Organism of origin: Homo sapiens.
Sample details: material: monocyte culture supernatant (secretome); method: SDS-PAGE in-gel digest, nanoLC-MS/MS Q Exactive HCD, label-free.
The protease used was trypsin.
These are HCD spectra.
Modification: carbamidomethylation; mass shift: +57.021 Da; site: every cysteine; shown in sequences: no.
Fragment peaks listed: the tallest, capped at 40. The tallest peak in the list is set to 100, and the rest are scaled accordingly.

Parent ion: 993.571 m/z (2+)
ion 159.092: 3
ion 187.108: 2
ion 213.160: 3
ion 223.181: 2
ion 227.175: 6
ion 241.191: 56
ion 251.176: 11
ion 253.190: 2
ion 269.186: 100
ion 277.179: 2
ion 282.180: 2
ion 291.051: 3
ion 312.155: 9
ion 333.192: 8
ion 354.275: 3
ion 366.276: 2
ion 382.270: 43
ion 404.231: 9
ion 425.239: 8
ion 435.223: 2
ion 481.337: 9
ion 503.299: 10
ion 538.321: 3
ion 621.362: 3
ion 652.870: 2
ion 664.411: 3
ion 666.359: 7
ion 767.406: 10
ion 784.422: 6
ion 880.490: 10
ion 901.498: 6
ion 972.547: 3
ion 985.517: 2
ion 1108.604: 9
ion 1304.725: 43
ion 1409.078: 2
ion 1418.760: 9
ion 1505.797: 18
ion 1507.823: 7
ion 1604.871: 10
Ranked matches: {"(ac)-LLIVSNPVDILTYVAWK": "fair, 75%", "(ac)-LIIVSNPVDILTYVAWK": "speculative, 20%"}
Leucine and isoleucine cannot be told apart here.
Assignments for the first candidate: y2+ (333.192); y3+ (404.231); y4+ (503.299); y5+ (666.359); y6+ (767.406); y7+ (880.490); y9+ (1108.604); y11+ (1304.725); y11++ (652.870); y12+ (1418.760); y13+ (1505.797); y14+ (1604.871); b2+ (269.186); b3+ (382.270); b4+ (481.337); b2-H2O+ (251.176); b6-H2O+ (664.411); a2+ (241.191); a3+ (354.275); internal VS (187.108); internal IV (213.160); internal LI (227.175); internal PVD (312.155); internal PVDI (425.239); internal TYVA (435.223); internal PVDIL (538.321); Imm-W (159.092)